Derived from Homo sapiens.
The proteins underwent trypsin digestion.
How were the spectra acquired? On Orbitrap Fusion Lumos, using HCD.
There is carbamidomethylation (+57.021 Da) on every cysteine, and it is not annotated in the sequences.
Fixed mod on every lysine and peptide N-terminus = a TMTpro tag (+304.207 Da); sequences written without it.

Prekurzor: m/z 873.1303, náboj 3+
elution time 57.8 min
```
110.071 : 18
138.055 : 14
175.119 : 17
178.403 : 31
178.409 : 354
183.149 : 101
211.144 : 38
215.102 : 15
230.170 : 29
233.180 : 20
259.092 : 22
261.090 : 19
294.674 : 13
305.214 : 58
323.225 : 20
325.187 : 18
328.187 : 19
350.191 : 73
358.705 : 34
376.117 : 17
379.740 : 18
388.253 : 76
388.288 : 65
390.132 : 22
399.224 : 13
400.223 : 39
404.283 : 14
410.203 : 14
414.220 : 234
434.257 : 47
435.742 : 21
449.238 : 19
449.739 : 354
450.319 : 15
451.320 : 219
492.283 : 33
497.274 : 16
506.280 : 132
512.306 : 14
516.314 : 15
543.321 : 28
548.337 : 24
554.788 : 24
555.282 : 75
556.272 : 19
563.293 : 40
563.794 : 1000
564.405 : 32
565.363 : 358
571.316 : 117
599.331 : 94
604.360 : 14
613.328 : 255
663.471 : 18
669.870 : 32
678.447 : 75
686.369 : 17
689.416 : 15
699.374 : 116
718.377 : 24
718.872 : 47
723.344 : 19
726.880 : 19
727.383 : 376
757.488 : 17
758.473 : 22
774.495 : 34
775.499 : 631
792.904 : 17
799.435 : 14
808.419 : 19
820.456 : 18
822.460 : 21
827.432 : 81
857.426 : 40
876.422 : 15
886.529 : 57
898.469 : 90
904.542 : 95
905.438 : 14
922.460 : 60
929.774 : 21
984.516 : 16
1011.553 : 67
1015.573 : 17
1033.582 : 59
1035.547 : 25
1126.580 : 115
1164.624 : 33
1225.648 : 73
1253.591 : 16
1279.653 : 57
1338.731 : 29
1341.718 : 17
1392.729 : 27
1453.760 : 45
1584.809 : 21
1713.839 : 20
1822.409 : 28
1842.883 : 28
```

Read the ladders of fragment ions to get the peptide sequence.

Precursor record: m/z 873.1303 | charge 3+ | neutral mass 2616.369 Da.

y series, reading in from the C-terminus, initial value water plus a proton (19.018):
y1 451.320: +432.302 = K(+304.21)
y2 565.363: +114.043 = N
y3 678.447: +113.084 = L/I
y4 775.499: +97.052 = P
y5 904.542: +129.043 = E
y6 1033.582: +129.040 = E
y7 1164.624: +131.042 = M
y8 1279.653: +115.029 = D
y9 1392.729: +113.076 = L/I
The gap from the last y ion to the whole peptide (MH+) is 1224.65, which corresponds to an open gap

b fragments, read from the N-terminus, starting with one proton (1.007):
b1 434.257: +433.250 = E with the terminal +304.21
b2 571.316: +137.059 = H
b3 699.374: +128.058 = Q
b4 827.432: +128.058 = Q
b5 898.469: +71.037 = A
b6 1011.553: +113.084 = L/I
b7 1126.580: +115.027 = D
b8 1225.648: +99.068 = V
b9 1338.731: +113.083 = L/I
b10 1453.760: +115.029 = D
b11 1584.809: +131.049 = M
b12 1713.839: +129.030 = E
b13 1842.883: +129.044 = E

The matched peptide reads EHQQALDVLDMEEPINK and has a calculated mass of 2616.371 Da. These steps cannot tell L from I.

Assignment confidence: firm
Ions assigned: 563.794: b(7)^2+; 775.499: y(4); 727.383: b(10)^2+; 565.363: y(2); 449.739: b(5)^2+; 613.328: b(8)^2+; 414.220: b(4)^2+; 451.320: y(1); 506.280: b(6)^2+; 571.316: b(2); 699.374: b(3); 1126.580: b(7); 183.149: internal PI-CO; 904.542: y(5); 898.469: b(5); 827.432: b(4); 388.253: y(4)^2+; 678.447: y(3); 555.282: b(7)-NH3^2+; 350.191: b(3)^2+; 1225.648: b(8); 1011.553: b(6); 1033.582: y(6); 305.214: whole tag; 886.529: y(5)-H2O; 1279.653: y(8); 718.872: b(10)-NH3^2+; 434.257: b(1); 1453.760: b(10); 857.426: b(12)^2+; 211.144: internal PI; 1164.624: y(7); 669.870: b(9)^2+; 1338.731: b(9); 1842.883: b(13); 543.321: a(2); 1392.729: y(9); 554.788: b(7)-H2O^2+; 718.377: b(10)-H2O^2+; 548.337: y(2)-NH3; 758.473: y(4)-NH3; 259.092: internal EE; 390.132: internal MEE; 1584.809: b(11); 1713.839: b(12); 261.090: internal ME; 328.187: internal LDV; 110.071: immonium H; 379.740: y(4)-NH3^2+; 325.187: internal PIN; 1015.573: y(6)-H2O; 792.904: b(11)^2+; 376.117: internal DME; 757.488: y(4)-H2O; 497.274: b(6)-H2O^2+; 215.102: internal DV; 799.435: a(4); 399.224: internal ALDV